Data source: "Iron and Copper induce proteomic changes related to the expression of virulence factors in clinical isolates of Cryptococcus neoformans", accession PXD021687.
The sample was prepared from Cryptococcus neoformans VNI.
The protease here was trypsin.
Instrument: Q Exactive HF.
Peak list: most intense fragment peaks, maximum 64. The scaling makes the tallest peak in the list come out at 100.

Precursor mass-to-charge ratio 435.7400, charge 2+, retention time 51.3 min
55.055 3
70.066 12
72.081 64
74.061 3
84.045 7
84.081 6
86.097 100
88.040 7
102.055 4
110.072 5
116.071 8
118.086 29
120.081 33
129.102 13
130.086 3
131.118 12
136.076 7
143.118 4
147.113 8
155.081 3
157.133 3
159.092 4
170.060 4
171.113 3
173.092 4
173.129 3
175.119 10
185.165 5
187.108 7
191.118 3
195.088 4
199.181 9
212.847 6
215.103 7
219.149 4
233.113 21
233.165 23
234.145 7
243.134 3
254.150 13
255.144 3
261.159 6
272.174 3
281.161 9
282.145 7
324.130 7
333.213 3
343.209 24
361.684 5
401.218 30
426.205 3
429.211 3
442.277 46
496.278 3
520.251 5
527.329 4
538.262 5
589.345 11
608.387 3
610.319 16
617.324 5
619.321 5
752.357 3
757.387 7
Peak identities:
ion	m/z
y1	147.113
y2	234.145
y3	333.213
y4	496.278
y5	610.319
y6	757.387
b2	261.159
b4	538.262
y1-H2O	129.102
y1-NH3	130.086
b4-H2O	520.251
b5-H2O	619.321
a2	233.165
int VS	187.108
imm. V	72.081
imm. K-NH3	84.081
imm. L/I	86.097
imm. F	120.081
imm. Y	136.076
Best match: LFNYVSK
Reliability: high
Modifications: none
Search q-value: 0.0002
From protein: alpha,alpha-trehalose-phosphate synthase (UDP-forming) (CNAG_05292, J9VJZ1)
Position in protein: 582-588
Protein's organism: Cryptococcus neoformans
Measured neutral mass: 869.465 Da
Residues whose order the peaks leave open: none